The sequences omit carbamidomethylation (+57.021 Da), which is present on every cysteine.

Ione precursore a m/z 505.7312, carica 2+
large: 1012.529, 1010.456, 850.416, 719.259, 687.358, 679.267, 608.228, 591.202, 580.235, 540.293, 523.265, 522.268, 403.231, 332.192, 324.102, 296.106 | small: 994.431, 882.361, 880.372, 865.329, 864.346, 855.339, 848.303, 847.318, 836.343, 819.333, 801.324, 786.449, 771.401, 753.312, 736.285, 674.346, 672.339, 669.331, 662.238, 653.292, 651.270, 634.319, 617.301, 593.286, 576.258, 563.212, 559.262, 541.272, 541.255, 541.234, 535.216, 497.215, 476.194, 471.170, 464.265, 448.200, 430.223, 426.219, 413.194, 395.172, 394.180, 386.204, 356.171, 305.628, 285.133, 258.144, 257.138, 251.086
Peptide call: CYFHAGQK
Posterior probability: 99%
Chemical formula: C45H63N13O12S; Calculated mass: 1009.4440 Da; Precursor error: +3.8 ppm; Intensity explained: 64%; Bonds covered: 7 of 7; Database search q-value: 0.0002; Observed mass: 1009.448 Da; Order not fixed by the main ion series: none
Fragment annotation: 257.138 = internal FH-CO; 258.144 = y2-NH3; 285.133 = internal FH; 296.106 = a2; 324.102 = b2; 332.192 = y3; 356.171 = internal FHA; 386.204 = y4-NH3; 394.180 = internal HAGQ; 403.231 = y4; 413.194 = internal FHAG; 448.200 = internal YFH; 471.170 = b3; 497.215 = parent-NH3++; 523.265 = y5-NH3; 540.293 = y5; 580.235 = a4; 608.228 = b4; 651.270 = a5; 679.267 = b5; 687.358 = y6; 736.285 = b6; 847.318 = b7-NH3; 850.416 = y7; 864.346 = b7; 1010.456 = parent

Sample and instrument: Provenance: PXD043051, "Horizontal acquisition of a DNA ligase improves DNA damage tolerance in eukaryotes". Sample source (organism): Adineta vaga. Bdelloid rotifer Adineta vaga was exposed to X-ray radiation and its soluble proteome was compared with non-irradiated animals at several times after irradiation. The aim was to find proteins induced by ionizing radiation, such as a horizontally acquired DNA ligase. Conditions of this sample: material: whole animal soluble protein extract. The digest was prepared with trypsin. The instrument in this experiment was timsTOF Pro.